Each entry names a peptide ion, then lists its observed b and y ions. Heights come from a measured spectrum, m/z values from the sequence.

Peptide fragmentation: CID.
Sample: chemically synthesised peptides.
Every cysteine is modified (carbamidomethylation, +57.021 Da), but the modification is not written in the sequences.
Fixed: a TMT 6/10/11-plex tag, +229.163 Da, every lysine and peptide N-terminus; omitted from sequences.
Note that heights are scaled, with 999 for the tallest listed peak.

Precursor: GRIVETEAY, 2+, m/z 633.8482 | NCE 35
182.0812 10 y1
253.1183 40 y2
328.2263 30 b4(2+)
392.7476 190 b5(2+)
443.2928 120 b2
490.7560 50 y8(2+)
507.7927 999 b7(2+)
543.3113 709 b8(2+)
556.3768 20 b3
612.2512 60 y5
655.4453 20 b4
784.4879 50 b5
885.5355 20 b6
1014.5781 100 b7
1085.6152 60 b8

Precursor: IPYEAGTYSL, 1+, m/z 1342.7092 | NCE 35
440.3070 10 b2
603.3704 90 b3
611.3035 40 y6
732.4130 350 b4
740.3461 20 y7
803.4501 270 b5
860.4716 160 b6
961.5192 400 b7
1000.4622 999 y9
1124.5825 609 b8
1211.6146 470 b9

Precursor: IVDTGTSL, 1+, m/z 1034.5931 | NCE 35
343.2543 160 b1
442.3227 220 b2
557.3496 999 b3
658.3973 220 b4
692.3461 20 y7
715.4188 220 b5
816.4664 380 b6
903.4985 330 b7

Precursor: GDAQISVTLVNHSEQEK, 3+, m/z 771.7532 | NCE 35
287.1917 20 b1
376.2757 270 y1
402.2186 170 b2
473.2557 80 b3
493.7589 270 y6(2+)
505.3183 210 y2
550.7803 140 y7(2+)
600.3145 150 y8(2+)
601.3143 360 b4
633.3769 320 y3
656.8566 70 y9(2+)
707.3804 120 y10(2+)
714.3984 450 b5
732.9041 440 b12(2+)
756.9146 90 y11(2+)
762.4195 320 y4
776.4200 50 b13(2+)
800.4306 70 y12(2+)
801.4304 200 b6
840.9413 140 b14(2+)
849.4515 999 y5
856.9727 30 y13(2+)
900.4988 200 b7
904.9706 160 b15(2+)
921.0020 20 y14(2+)
956.5205 160 y15(2+)
969.4919 310 b16(2+)
986.5104 390 y6
1001.5465 210 b8
1100.5533 470 y7
1114.6306 170 b9
1199.6218 150 y8
1213.6990 320 b10
1312.7058 30 y9
1327.7419 230 b11
1413.7535 30 y10

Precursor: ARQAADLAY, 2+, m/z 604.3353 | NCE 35
182.0812 10 y1
253.1183 10 y2
364.2242 20 b5(2+)
421.7377 999 b6(2+)
457.3084 20 b2
478.2798 210 b7(2+)
513.7983 350 b8(2+)
585.3670 10 b3
727.4412 10 b5
842.4682 40 b6
955.5522 50 b7
1026.5894 30 b8

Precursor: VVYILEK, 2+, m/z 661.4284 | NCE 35
329.2386 679 b1
376.2757 849 y1
428.3070 629 b2
497.3127 10 y6(2+)
505.3183 599 y2
591.3704 739 b3
618.4024 769 y3
704.4544 549 b4
731.4865 460 y4
817.5385 280 b5
894.5498 869 y5
946.5811 559 b6
993.6182 999 y6

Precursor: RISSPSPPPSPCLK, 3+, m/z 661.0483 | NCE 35
325.1989 10 y3(2+)
337.2133 30 b4(2+)
373.7253 290 y4(2+)
376.2757 110 y1
386.2713 20 b1
417.2413 10 y5(2+)
429.2558 90 b6(2+)
465.7676 90 y6(2+)
477.7821 180 b7(2+)
489.3598 120 y2
514.2940 450 y7(2+)
526.3085 490 b8(2+)
562.8204 999 y8(2+)
574.8349 80 b9(2+)
586.3874 20 b3
606.3364 20 y9(2+)
618.3509 599 b10(2+)
649.3904 110 y3
654.8628 70 y10(2+)
673.4194 30 b4
698.3788 10 y11(2+)
746.4432 519 y4
798.4369 10 y13(2+)
803.4346 20 b13(2+)
833.4752 100 y5
857.5042 629 b6
930.5280 370 y6
954.5570 20 b7
1027.5808 190 y7
1124.6335 30 y8
1235.6946 70 b10